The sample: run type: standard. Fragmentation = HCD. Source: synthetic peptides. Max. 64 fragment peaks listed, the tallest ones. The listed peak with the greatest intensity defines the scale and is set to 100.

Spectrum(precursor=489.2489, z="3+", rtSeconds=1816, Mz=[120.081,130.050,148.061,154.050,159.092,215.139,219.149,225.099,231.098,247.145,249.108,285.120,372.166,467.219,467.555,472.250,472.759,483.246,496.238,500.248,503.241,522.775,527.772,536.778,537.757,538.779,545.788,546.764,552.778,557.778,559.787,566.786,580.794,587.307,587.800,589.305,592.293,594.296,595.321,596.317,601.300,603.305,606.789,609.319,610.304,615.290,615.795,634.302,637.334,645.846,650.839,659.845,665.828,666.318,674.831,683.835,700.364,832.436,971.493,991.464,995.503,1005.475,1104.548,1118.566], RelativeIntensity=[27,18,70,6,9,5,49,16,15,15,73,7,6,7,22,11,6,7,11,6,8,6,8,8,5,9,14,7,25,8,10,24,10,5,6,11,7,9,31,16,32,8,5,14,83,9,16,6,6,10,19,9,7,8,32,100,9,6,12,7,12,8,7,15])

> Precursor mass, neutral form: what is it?
1464.725 Da, the result of (m/z minus 1.00728) times 3.

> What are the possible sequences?
VFSHYNKDLLTE - 99%

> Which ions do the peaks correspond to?
683.84 → y11(2+)
610.30 → y10(2+)
249.11 → y2
148.06 → y1
219.15 → a2
674.83 → y11-H2O(2+)
601.30 → y10-H2O(2+)
120.08 → imm. F
552.78 → b9(2+)
566.79 → y9(2+)
650.84 → b11-H2O(2+)
130.05 → y1-H2O
225.10 → int(SH)
231.10 → y2-H2O
247.15 → b2
609.32 → b10(2+)
995.50 → y8
496.24 → b8(2+)
659.85 → b11(2+)
557.78 → y9-H2O(2+)
991.46 → b8
1104.55 → b9
483.25 → prec-H2O(3+)
372.17 → int(FSH)
832.44 → y7
634.30 → b5
215.14 → int(LT)

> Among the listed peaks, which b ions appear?
b2, b5, b8, b9, b10 and b11.

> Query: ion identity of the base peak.
The peak at m/z 683.835 is y11(2+): the last 11 residues (FSHYNKDLLTE), charge 2+.

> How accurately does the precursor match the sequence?
Theoretical m/z = 489.2489, thus error = 0.0 ppm.

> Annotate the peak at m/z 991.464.
m/z 991.464 represents b8, namely the first 8 residues (VFSHYNKD), charge 1+.